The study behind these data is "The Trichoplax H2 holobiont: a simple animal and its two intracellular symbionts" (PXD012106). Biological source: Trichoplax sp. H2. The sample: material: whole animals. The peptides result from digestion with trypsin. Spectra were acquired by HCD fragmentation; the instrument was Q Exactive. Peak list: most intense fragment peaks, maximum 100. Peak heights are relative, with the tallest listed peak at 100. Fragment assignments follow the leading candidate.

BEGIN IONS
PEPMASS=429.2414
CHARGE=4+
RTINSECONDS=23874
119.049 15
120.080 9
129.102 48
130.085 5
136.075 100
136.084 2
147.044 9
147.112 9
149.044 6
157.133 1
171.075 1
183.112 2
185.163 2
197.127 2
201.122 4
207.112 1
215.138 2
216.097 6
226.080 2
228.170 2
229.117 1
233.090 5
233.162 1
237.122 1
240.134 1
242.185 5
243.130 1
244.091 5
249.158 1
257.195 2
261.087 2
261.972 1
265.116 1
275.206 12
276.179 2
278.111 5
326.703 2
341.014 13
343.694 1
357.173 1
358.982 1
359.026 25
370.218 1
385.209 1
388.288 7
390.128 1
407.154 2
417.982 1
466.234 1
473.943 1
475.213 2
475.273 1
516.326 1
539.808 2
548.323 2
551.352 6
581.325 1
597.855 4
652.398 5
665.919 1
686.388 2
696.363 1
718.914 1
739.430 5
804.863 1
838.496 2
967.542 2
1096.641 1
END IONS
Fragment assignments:
136.075: Y immonium
129.102: y1-H2O+
275.206: y2+
147.112: y1+
388.288: y3+
216.097: internal NE-CO
551.352: y4+
244.091: internal NE
242.185: internal IK
278.111: b2+
739.430: y6+
130.085: y1-NH3+
652.398: y5+
201.122: internal EV-CO
597.855: y10++
228.170: internal VK
548.323: y9++
276.179: y4++
967.542: y8+
226.080: internal NE-H2O
838.496: y7+
261.087: b2-NH3+
326.703: y5++
407.154: b3+
215.138: internal EI-CO
539.808: y9-NH3++
257.195: y2-H2O+
237.122: internal TY-CO
370.218: y6++
718.914: y12++
475.273: y8-H2O++
265.116: internal TY
229.117: internal EV
243.130: internal EI
357.173: internal NEI
390.128: b3-NH3+
Match: YNEIVKEVSTYIKK 99%
Elemental formula: C79H128N18O24
Bonds covered: 12 of 13
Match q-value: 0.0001
Observed mass: 1712.936 Da
Residues whose order the peaks leave open: Y1-N2